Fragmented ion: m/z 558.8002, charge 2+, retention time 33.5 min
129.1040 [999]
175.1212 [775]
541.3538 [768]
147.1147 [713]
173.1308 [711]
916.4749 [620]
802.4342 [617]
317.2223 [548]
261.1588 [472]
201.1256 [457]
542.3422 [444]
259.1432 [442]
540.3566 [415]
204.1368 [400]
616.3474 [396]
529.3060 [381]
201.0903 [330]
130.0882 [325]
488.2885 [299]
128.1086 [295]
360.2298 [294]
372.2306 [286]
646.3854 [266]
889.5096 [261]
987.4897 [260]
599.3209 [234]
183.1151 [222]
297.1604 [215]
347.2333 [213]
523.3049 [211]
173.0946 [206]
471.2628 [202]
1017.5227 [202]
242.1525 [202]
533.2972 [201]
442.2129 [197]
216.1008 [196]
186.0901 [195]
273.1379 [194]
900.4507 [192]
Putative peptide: VTNWQQVGGK, confident
Modified residues: none | Molecular formula: C49H77N15O15 | Theoretical neutral mass: 1115.5724 Da | Error: +12.1 ppm | Precursor neutral mass: 1115.586 Da
Peaks accounted for: y1+ 147.11 | y2+ 204.14 | y3+ 261.16 | y4+ 360.23 | y5+ 488.29 | y6+ 616.35 | y7+ 802.43 | y8+ 916.47 | y9+ 1017.52 | b2+ 201.13 | y1-H2O+ 129.10 | y1-NH3+ 130.09 | y5-NH3+ 471.26 | y6-NH3+ 599.32 | b2-H2O+ 183.12 | b3-H2O+ 297.16 | a2+ 173.13 | int(TN) 216.10
Probably mixed in: AGVDKLADTVK/2 at m/z 558.83, with y3+ 347.23 | y5+ 533.30 | y6+ 646.39 | y8+ 889.51

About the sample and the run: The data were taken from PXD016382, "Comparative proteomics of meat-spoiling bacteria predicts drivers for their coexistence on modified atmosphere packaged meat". Recorded for this sample: material: bacterial cells; medium: meat simulation medium; time: exponential growth phase. The peptides result from digestion with trypsin. Acquired on Q Exactive HF-X with HCD.